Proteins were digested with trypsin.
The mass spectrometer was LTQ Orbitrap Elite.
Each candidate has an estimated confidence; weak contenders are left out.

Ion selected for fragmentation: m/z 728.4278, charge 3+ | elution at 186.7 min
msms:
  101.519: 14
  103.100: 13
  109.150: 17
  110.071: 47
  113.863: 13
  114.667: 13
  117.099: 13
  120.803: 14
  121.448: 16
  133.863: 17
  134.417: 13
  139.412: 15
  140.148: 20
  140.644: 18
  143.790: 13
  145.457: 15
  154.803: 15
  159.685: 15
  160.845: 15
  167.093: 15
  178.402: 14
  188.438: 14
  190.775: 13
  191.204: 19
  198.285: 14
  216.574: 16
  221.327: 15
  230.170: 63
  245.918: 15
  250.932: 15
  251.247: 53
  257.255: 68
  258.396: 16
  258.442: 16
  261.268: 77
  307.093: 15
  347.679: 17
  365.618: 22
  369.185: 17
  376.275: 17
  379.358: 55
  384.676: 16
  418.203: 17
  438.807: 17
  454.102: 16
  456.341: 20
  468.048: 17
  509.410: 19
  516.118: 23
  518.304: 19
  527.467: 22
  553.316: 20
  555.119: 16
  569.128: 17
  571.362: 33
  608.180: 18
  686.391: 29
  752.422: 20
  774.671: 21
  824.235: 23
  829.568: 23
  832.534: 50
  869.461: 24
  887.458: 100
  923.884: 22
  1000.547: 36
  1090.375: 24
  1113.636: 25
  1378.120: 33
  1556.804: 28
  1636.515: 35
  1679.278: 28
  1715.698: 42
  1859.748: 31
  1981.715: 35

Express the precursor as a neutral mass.
The m/z less the proton mass (1.00728), all multiplied by 3, is 2182.262 Da.

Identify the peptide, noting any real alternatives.
[TMT6plex]-ILDDNSIITHLETLK[TMT6plex]
Certainty: 99%
Next best: none close

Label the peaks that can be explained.
110.071: H immonium, 230.170: intact tag, 376.275: y1, 456.341: b2, 571.362: b3, 686.391: b4, 832.534: y5, 869.461: b6-18, 887.458: b6, 1000.547: b7, 1113.636: b8

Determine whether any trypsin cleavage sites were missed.
It has none.

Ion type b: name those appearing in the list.
b2, b3, b4, b6, b7 and b8.

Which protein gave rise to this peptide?
Dynein heavy chain 1, cytosolic (MGAL_10B028898, A0A8B6BRE7), residues 1852 to 1866.

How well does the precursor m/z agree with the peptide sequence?
The theoretical m/z is 728.4278, which gives an error of 0.0 ppm.